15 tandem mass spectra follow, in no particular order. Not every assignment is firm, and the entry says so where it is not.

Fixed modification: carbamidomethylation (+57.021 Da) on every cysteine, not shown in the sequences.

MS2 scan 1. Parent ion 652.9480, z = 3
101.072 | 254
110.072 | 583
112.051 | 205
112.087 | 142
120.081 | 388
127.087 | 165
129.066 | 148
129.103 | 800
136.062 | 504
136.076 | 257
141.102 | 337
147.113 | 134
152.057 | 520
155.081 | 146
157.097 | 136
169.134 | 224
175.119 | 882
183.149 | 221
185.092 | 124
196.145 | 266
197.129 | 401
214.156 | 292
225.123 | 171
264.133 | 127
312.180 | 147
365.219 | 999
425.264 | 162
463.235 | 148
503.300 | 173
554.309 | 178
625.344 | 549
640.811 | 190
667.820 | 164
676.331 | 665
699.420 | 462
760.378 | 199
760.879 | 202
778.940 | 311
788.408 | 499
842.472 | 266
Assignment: QLS(ph)VAS(ph)ATNHYAEIHR, probability 75%; else QLS(ph)VASAT(ph)NHYAEIHR, probability 20%
Protein: Serine/threonine-protein kinase MAK (prk-8, Q1K5L2)
What each peak is under the best match: a1 at 101.072; imm. H at 110.072; imm. R-NH3 at 112.087; imm. Y at 136.076; y1 at 175.119; a2 at 214.156; b2-NH3 at 225.123; y2 at 312.180; y3 at 425.264; y7++ at 463.235; y4 at 554.309; y5 at 625.344; y11-H3PO4++ at 640.811; y12-H3PO4++ at 676.331; y6 at 788.408

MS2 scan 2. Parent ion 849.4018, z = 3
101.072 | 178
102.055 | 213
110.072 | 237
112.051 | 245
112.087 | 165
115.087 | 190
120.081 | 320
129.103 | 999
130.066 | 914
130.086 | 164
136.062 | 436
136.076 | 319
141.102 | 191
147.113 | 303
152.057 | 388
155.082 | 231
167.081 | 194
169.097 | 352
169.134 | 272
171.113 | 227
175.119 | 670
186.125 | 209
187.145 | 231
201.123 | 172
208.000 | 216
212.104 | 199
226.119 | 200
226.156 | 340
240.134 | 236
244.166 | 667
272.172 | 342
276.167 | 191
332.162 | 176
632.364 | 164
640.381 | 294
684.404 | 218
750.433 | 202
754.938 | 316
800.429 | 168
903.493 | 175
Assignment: LTGTS(ph)PM(ox)SS(ph)PIRPGYGKPSPLAR, probability 20%; else LT(ph)GTS(ph)PM(ox)SSPIRPGYGKPSPLAR, probability 5%; else LTGT(ph)S(ph)PM(ox)SSPIRPGYGKPSPLAR, probability 5%; else LTGTS(ph)PM(ox)S(ph)SPIRPGYGKPSPLAR, probability 5%
What each peak is under the best match: imm. R-NH3 at 112.087; imm. Y at 136.076; y1 at 175.119; a2 at 187.145; a3 at 244.166; y6 at 640.381; y14++ at 754.938

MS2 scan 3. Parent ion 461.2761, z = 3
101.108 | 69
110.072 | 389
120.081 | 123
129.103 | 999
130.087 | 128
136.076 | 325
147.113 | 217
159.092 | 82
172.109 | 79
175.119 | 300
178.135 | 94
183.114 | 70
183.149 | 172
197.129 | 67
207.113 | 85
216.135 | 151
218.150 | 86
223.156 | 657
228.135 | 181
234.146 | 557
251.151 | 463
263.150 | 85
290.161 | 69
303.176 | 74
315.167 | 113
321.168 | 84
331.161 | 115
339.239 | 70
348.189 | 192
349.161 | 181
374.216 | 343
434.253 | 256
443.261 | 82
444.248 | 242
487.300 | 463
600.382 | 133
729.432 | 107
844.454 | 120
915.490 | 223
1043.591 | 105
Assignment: KPLKADEILAQR, probability 99%
Share of listed intensity explained: 25%; Protein: Ribosome biogenesis protein NOP53 (NCU05233, Q7S8H5); Order not fixed by the main ion series: K1-L3
What each peak is: a1 at 101.108; y1 at 175.119; y2 at 303.176; int KAD at 315.167; b3 at 339.239; y3 at 374.216; y4 at 487.300; y5 at 600.382; y6 at 729.432; y7 at 844.454; y8 at 915.490; y9 at 1043.591

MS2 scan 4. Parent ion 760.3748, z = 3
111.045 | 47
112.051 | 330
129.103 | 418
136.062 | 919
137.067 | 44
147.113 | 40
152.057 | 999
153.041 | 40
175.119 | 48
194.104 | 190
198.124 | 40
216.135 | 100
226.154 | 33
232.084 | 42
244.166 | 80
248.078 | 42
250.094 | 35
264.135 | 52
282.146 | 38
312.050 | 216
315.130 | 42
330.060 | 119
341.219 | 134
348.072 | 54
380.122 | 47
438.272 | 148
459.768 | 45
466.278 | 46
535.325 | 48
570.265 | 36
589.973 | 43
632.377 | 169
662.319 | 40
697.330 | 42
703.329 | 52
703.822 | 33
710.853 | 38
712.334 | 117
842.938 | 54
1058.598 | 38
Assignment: SKPTT(ph)PSNEQAGGPSKPPPPPK, probability 50%; else S(ph)KPTTPSNEQAGGPSKPPPPPK, probability 20%; else SKPT(ph)TPSNEQAGGPSKPPPPPK, probability 15%
Protein: C2HC5 finger protein (NCU04855, Q7S389)
What each peak is under the best match: y1-H2O at 129.103; y1 at 147.113; b2-H2O at 198.124; b2 at 216.135; y2-H2O at 226.154; y2 at 244.166; y3 at 341.219; y4 at 438.272; y5 at 535.325; y6 at 632.377; y17++ at 842.938; y11 at 1058.598

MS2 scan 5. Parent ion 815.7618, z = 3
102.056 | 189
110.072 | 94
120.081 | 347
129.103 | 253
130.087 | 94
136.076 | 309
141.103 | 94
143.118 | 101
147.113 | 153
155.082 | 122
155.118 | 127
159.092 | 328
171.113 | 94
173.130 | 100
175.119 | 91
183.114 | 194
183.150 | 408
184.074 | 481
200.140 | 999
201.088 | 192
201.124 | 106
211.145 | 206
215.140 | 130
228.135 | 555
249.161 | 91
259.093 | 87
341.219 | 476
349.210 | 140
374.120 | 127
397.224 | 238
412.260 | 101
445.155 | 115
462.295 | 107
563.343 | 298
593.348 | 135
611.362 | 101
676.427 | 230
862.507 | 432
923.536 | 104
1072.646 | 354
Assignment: NLLADEESTVAETPIWLTLTTK, probability 90%
Share of listed intensity explained: 76%; Protein: Ribosomal L1 domain-containing protein 1 (NCU11321, A7UWT0); Order not fixed by the main ion series: N1-L2, D5-T13, P14-I15
What each peak is: imm. E at 102.056; y1-H2O at 129.103; y1-NH3 at 130.087; int VA-CO at 143.118; y1 at 147.113; imm. W at 159.092; int VA at 171.113; int TV-CO at 173.130; int TV-H2O at 183.114; int PI-CO at 183.150; a2 at 200.140; int AE at 201.088; int TV at 201.124; int PI at 211.145; int LT at 215.140; b2 at 228.135; int EE at 259.093; b3 at 341.219; y3 at 349.210; int DEE at 374.120; int PIW at 397.224; b4 at 412.260; y4 at 462.295; y5 at 563.343; int PIWLT at 611.362; y6 at 676.427; y7 at 862.507; y9 at 1072.646

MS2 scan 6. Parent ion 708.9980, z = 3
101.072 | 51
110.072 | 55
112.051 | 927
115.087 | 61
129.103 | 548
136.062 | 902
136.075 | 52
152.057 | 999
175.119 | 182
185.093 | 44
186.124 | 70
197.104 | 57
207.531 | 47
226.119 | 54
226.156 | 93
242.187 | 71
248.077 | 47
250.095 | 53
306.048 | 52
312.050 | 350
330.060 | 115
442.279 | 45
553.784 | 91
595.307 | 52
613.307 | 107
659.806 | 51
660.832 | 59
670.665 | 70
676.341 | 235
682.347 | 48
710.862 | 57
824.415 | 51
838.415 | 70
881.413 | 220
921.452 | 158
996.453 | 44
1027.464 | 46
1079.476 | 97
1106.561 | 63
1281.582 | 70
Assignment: GRSPGTGPQT(ph)PKGDGSFAATR, probability 90%
Share of listed intensity explained: 20%; Protein: Uncharacterized protein (NCU04059, Q7RZF8); Order not fixed by the main ion series: G1-G7, P8-Q9, P11-K12, G13-T20
What each peak is: imm. Q at 101.072; y1 at 175.119; b2-NH3 at 197.104; y11++ at 553.784; y12-H3PO4++ at 595.307; b7 at 613.307; parent-H3PO4+++ at 676.341; b9 at 838.415; y9 at 881.413; b10-H3PO4 at 921.452; y11 at 1106.561

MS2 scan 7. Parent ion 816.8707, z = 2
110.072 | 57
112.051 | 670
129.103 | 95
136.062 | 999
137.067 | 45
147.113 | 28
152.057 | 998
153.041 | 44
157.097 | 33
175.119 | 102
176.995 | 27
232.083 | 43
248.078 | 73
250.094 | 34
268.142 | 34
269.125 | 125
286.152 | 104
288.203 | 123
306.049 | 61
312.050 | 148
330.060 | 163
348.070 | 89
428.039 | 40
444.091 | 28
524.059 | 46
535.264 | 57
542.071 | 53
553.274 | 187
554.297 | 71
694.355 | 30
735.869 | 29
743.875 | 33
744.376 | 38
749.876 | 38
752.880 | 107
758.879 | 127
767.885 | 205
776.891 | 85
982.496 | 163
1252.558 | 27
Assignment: ERPST(ph)PTTEHELR, probability 70%; else ERPS(ph)TPTTEHELR, probability 20%
Protein: Chitin synthase regulator 3 (NCU02351, V5IML5)
What each peak is under the best match: imm. H at 110.072; y1 at 175.119; b2-H2O at 268.142; b2-NH3 at 269.125; b2 at 286.152; y2 at 288.203; b5-H3PO4 at 553.274; parent-H3PO4++ at 767.885; y8 at 982.496

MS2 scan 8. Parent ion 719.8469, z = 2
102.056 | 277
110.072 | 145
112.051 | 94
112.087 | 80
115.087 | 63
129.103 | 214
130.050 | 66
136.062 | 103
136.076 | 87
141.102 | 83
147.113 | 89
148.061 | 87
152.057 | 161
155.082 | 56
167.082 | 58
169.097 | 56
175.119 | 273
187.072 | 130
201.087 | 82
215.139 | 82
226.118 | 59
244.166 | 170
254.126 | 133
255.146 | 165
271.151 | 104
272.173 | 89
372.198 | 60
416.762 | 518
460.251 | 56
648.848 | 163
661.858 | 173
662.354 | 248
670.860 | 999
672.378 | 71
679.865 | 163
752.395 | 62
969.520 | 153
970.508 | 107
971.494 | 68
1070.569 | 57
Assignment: NRTPS(ph)MLVTSPR, probability 80%
What each peak is: imm. R-NH3 at 112.087; y1 at 175.119; b2-NH3 at 254.126; y2-NH3 at 255.146; b2 at 271.151; y2 at 272.173; b3 at 372.198; y4 at 460.251; parent-H3PO4++ at 670.860; y9-H3PO4 at 969.520; y10-H3PO4 at 1070.569

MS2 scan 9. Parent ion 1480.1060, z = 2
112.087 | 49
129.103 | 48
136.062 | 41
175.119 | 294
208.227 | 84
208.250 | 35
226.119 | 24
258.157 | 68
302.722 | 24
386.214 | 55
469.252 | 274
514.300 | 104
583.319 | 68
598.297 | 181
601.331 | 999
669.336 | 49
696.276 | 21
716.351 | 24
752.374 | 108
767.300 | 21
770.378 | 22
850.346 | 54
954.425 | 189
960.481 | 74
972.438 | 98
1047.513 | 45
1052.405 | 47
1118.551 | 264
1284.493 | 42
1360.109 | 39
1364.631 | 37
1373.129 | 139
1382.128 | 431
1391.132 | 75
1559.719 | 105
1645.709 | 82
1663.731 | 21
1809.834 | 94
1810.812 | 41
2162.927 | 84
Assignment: RTQT(ph)EATS(ph)DSYPGTADASPFDSPLER, probability 40%; else RTQT(ph)EATSDSY(ph)PGTADASPFDSPLER, probability 20%; else RTQT(ph)EAT(ph)SDSYPGTADASPFDSPLER, probability 15%; else RTQT(ph)EATSDS(ph)YPGTADASPFDSPLER, probability 15%
Protein: Delta-12 fatty acid desaturase (ods, Q7S463)
What each peak is under the best match: imm. R-NH3 at 112.087; y1 at 175.119; b2 at 258.157; b3 at 386.214; b4-H3PO4 at 469.252; y4 at 514.300; y5-H2O at 583.319; b5-H3PO4 at 598.297; y5 at 601.331; b6-H3PO4 at 669.336; b5 at 696.276; b7-H3PO4 at 770.378; b7-H2O at 850.346; y18-NH3++ at 954.425; y8 at 960.481; y9 at 1047.513; b9-H3PO4 at 1052.405; y10 at 1118.551; y17 at 1809.834

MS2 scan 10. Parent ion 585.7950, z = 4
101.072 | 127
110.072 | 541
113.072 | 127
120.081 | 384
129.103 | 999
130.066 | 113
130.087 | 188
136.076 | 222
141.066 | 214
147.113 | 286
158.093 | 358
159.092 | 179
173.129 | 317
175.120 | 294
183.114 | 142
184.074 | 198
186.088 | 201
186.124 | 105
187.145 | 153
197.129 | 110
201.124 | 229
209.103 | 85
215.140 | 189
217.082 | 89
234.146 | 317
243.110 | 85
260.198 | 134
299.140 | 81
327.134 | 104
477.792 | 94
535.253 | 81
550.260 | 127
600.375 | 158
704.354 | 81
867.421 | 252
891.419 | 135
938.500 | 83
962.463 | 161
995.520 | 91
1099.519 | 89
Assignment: NATDGKNQLVTVHALNEWDSK, probability 90%
Share of listed intensity explained: 48%; Protein: Eukaryotic translation initiation factor 3 subunit D (NCU07380, Q7S2I2); Order not fixed by the main ion series: N1-A2, T3-V12, L15-E17, W18-D19
What each peak is: imm. Q at 101.072; imm. H at 110.072; y1-H2O at 129.103; y1-NH3 at 130.087; y1 at 147.113; a2 at 158.093; imm. W at 159.092; b2 at 186.088; y2 at 234.146; y4 at 535.253; y9++ at 550.260; y7 at 891.419; y8 at 962.463; y9 at 1099.519

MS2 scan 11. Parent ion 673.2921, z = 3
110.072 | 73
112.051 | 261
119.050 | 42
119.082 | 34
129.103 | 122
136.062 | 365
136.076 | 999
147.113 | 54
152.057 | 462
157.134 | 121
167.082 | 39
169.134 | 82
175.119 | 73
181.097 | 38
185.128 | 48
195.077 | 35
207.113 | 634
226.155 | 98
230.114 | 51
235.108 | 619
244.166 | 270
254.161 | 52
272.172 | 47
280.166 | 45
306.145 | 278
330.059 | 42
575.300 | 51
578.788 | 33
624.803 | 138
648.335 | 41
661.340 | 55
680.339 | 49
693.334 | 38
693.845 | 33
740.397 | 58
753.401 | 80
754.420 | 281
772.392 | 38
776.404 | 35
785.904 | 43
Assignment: YAAITQPRPHS(ph)GM(ox)TS(ph)PK, probability 55%; else YAAITQPRPHSGM(ox)T(ph)S(ph)PK, probability 20%; else YAAITQPRPHS(ph)GM(ox)T(ph)SPK, probability 10%; else YAAIT(ph)QPRPHSGM(ox)TS(ph)PK, probability 5%
Protein: Phosphatidylinositol 4-kinase (NCU04355, Q7RW65)
What each peak is under the best match: imm. H at 110.072; y1-H2O at 129.103; imm. Y at 136.076; y1 at 147.113; int AI-CO at 157.134; int AI at 185.128; a2 at 207.113; y2-H2O at 226.155; int TQ at 230.114; b2 at 235.108; y2 at 244.166; int PR at 254.161; b3 at 306.145; b6 at 648.335

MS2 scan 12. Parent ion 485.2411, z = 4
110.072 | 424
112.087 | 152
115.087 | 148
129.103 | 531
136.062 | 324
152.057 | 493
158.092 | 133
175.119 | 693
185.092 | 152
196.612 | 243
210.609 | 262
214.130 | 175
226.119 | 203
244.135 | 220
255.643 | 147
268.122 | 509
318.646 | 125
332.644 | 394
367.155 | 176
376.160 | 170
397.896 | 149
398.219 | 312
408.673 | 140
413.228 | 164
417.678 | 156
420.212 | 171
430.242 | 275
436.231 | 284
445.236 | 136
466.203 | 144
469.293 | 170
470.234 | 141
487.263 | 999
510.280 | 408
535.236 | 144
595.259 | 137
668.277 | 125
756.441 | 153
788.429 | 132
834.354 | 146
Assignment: RTS(ph)AVPSSTGASPTKPSAR, probability 45%; else RT(ph)SAVPSSTGASPTKPSAR, probability 25%; else RTSAVPSSTGAS(ph)PTKPSAR, probability 15%
Protein: ELK domain-containing protein (NCU04826, Q7S6K9)
What each peak is under the best match: imm. R-NH3 at 112.087; y1-NH3 at 158.092; y1 at 175.119; b4-H3PO4 at 398.219; y8-H2O++ at 413.228; y4 at 430.242; b5 at 595.259; y7 at 756.441

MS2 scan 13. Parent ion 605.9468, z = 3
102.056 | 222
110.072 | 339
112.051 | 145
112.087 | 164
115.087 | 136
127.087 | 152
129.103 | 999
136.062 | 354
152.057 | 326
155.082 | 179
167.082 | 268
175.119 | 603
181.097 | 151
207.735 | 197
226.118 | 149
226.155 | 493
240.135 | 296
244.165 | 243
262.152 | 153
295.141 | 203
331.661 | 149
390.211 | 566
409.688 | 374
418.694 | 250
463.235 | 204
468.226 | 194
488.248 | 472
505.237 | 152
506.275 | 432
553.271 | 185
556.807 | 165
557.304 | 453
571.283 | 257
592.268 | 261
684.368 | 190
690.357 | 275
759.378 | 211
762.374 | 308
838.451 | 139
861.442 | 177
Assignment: NTLHSPTEGPLT(ph)PSER, probability 90%
Share of listed intensity explained: 23%; Protein: Intracellular protein transporter (NCU06774, Q1K8Z5); Order not fixed by the main ion series: N1-S5, P6-T12, P13-E15
What each peak is: imm. E at 102.056; imm. H at 110.072; imm. R-NH3 at 112.087; y1 at 175.119; y4 at 488.248; b5 at 553.271; y5-H3PO4 at 571.283; y6-H3PO4 at 684.368; y8-H3PO4 at 838.451

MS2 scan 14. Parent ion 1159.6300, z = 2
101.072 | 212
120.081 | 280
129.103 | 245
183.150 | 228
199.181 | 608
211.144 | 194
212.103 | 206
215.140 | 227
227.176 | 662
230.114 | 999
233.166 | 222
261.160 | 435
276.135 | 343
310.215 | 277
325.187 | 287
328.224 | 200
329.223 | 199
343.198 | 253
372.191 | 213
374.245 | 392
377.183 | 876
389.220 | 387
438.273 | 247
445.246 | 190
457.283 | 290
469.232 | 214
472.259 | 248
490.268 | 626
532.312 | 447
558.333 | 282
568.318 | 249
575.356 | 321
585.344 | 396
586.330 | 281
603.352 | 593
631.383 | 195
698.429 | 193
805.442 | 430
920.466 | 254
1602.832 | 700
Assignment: LLTQFIPLEETLDSSVGQTVK, probability 90%
Share of listed intensity explained: 90%; Protein: Pro-apoptotic serine protease nma111 (nma111, Q7S9D2); Order not fixed by the main ion series: Q4-F5, P7-L12, G17-K21
What each peak is: imm. Q at 101.072; imm. F at 120.081; y1-H2O at 129.103; int IP-CO at 183.150; a2 at 199.181; int IP at 211.144; int TQ-H2O at 212.103; int LT at 215.140; b2 at 227.176; int TQ at 230.114; int FI-CO at 233.166; int FI at 261.160; int QF at 276.135; b3-H2O at 310.215; int LTQ-H2O at 325.187; b3 at 328.224; y3-H2O at 329.223; int LTQ at 343.198; int SVGQ at 372.191; int TQF at 377.183; int QFI at 389.220; b4-H2O at 438.273; y4-H2O at 457.283; int PLEE at 469.232; int LTQF at 490.268; y5 at 532.312; a5 at 575.356; b5-H2O at 585.344; b5-NH3 at 586.330; b5 at 603.352; y6 at 631.383; b6-H2O at 698.429; y8 at 805.442; y9 at 920.466; y15 at 1602.832

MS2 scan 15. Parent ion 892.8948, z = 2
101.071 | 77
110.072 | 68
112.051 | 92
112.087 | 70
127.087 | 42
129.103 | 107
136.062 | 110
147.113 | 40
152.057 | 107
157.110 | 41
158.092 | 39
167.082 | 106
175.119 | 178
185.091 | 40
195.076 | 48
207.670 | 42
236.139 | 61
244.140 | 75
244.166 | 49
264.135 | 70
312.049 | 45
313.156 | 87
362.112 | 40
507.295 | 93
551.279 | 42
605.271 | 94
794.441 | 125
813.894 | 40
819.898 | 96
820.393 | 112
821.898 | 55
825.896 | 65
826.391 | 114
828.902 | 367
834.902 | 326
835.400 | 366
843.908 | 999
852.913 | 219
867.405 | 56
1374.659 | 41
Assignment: RSS(ph)SSSNFSTITTSSR, probability 60%; else RS(ph)SSSSNFSTITTSSR, probability 10%; else RSSSSS(ph)NFSTITTSSR, probability 5%
What each peak is under the best match: imm. R-NH3 at 112.087; y1-H2O at 157.110; y1-NH3 at 158.092; y1 at 175.119; b2 at 244.140; b3-H3PO4 at 313.156; y5 at 551.279; y8-NH3 at 835.400; parent-H3PO4++ at 843.908; y13 at 1374.659

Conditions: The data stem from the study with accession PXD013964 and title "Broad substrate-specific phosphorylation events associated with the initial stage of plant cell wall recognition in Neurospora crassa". Sample from Neurospora crassa. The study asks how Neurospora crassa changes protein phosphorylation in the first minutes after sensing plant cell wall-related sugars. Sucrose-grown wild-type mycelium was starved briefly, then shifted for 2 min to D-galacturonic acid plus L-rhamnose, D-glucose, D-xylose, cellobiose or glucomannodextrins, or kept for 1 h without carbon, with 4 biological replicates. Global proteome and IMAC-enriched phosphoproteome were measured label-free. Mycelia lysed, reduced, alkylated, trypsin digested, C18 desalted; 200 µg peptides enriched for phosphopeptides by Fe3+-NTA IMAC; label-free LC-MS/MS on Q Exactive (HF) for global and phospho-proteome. The protease here was trypsin.